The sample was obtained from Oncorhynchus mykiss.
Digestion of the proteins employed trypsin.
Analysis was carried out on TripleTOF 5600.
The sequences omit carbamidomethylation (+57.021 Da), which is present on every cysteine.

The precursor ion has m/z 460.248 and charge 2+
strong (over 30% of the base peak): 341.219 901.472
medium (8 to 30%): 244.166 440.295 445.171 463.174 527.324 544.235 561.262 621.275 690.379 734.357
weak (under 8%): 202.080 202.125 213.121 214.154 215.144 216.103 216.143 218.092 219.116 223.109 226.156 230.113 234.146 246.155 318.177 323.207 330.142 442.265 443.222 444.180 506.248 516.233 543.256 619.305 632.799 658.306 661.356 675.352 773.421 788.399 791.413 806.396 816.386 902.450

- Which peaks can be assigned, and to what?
  m/z 226.156: y2-H2O
m/z 230.113: b2
m/z 244.166: y2
m/z 323.207: y3-H2O
m/z 341.219: y3
m/z 440.295: y4
m/z 463.174: b4-NH3
m/z 527.324: y5
m/z 561.262: b5-H2O
m/z 690.379: y6
m/z 773.421: y7-H2O

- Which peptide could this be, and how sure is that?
  QTYSVPPK - 0.99

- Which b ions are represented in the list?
  b2.

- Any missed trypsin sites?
  None present.